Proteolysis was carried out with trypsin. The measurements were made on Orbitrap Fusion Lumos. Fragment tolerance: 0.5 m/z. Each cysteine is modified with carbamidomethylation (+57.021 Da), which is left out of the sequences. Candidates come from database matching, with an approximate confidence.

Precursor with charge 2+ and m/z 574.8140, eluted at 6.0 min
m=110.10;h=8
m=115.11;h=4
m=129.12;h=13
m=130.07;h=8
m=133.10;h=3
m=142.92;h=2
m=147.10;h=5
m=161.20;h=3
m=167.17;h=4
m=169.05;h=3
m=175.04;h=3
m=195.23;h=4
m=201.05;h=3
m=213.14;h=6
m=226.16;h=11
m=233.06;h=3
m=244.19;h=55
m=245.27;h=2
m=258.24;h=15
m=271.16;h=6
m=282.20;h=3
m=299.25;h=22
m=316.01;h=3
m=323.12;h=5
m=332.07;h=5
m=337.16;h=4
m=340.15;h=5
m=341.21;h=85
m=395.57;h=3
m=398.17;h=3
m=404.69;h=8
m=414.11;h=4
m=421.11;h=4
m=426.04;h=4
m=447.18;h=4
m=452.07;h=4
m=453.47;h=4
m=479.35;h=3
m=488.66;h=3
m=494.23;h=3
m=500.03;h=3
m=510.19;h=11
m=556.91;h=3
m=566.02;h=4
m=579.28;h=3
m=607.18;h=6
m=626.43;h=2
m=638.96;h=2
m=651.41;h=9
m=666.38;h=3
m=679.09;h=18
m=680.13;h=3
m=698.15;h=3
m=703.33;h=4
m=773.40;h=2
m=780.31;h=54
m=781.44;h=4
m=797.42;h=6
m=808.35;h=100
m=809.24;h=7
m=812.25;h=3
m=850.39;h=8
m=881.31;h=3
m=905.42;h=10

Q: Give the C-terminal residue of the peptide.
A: Lysine [K].

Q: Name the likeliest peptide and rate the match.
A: AARPPWEPPK
Probability: 99%

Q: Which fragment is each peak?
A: {"808.35": "b7", "341.21": "y3", "244.19": "y2", "299.25": "b3", "129.12": "y1-H2O", "226.16": "y2-H2O", "905.42": "b8", "651.41": "a6", "850.39": "y7", "404.69": "b7++", "809.24": "b7 M+1", "271.16": "a3", "147.10": "y1", "115.11": "a2", "282.20": "b3-NH3"}

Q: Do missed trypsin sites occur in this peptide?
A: No, none.